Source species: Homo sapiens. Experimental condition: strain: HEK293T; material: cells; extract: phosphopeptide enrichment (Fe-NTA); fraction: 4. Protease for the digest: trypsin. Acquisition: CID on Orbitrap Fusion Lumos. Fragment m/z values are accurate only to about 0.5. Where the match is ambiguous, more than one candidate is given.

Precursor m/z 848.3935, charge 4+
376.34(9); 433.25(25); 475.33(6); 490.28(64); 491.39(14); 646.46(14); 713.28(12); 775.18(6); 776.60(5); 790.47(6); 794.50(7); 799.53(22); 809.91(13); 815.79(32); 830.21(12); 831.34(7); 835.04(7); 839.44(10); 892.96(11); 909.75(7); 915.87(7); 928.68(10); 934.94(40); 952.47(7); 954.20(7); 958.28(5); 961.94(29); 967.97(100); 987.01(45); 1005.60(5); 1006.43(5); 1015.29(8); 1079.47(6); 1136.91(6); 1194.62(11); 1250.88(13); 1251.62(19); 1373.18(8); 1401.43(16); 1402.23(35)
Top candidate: [TMT6plex]-SLGK[TMT6plex]DGS[Phospho]LEDDEDEEDDLDEGVGGK[TMT6plex] - 0.80 / [TMT6plex]-S[Phospho]LGK[TMT6plex]DGSLEDDEDEEDDLDEGVGGK[TMT6plex] - 0.20
Neutral mass: 3389.545 Da
Matched peaks, taking the likeliest candidate:
376.34 → y1
433.25 → y2
490.28 → y3
491.39 → y3 13C
646.46 → y5
713.28 → b9++
892.96 → b12++
1015.29 → b14++
1079.47 → b15++
1136.91 → b16++
1194.62 → b17++
1250.88 → b18++
1373.18 → b20++
1401.43 → b21++